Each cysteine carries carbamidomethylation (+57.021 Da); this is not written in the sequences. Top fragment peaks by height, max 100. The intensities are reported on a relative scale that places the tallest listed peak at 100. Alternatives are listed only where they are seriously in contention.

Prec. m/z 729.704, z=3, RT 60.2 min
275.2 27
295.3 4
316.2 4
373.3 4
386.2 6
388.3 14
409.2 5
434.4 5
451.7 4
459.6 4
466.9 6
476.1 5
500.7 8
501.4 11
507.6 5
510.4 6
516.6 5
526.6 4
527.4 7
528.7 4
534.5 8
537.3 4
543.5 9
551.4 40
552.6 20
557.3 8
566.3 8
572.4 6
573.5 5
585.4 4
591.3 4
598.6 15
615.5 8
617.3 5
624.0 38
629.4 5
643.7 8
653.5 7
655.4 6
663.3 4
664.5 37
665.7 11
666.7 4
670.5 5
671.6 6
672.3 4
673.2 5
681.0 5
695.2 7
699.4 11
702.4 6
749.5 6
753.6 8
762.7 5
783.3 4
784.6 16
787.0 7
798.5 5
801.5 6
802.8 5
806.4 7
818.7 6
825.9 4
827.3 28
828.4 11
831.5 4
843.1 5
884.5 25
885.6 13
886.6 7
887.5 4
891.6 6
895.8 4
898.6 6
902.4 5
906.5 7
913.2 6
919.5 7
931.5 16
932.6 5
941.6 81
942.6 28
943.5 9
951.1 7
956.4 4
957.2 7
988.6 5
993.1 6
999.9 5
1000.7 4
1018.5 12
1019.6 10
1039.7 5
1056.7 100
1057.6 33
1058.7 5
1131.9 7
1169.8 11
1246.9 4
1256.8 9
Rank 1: IVKGEADAM(ox)SLDGGYLYIAGK (prob. 99%)
PTMs: oxidation on M9
Formula: C97H155N23O32S
Share of listed intensity explained: 57%
Protein match: Signal recognition particle receptor subunit beta (JEQ12_001804, A0A836AQP3)
Residues: 1081-1101
Species: Ovis aries
Measured neutral mass: 2186.090 Da
Ions assigned: 275.2: y3, 388.3: y4, 527.4: b5, 551.4: y5, 598.6: b6, 624.0: b12^2+, 664.5: y6, 665.7: y6 isotope, 753.6: b15-H2O^2+, 784.6: b8, 827.3: y7, 828.4: y7 isotope, 884.5: y8, 885.6: y8 isotope, 931.5: b9, 932.6: b9 isotope, 941.6: y9, 942.6: y9 isotope, 1018.5: b10, 1019.6: b10 isotope, 1056.7: y10, 1057.6: y10 isotope, 1169.8: y11, 1256.8: y12

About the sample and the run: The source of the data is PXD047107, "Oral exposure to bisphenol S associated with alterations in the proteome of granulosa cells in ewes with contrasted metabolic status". Species of origin: Ovis aries. Proteins were proteolysed with trypsin. Instrument | LTQ Orbitrap Velos. Expect fragment mass errors of up to 0.5 m/z.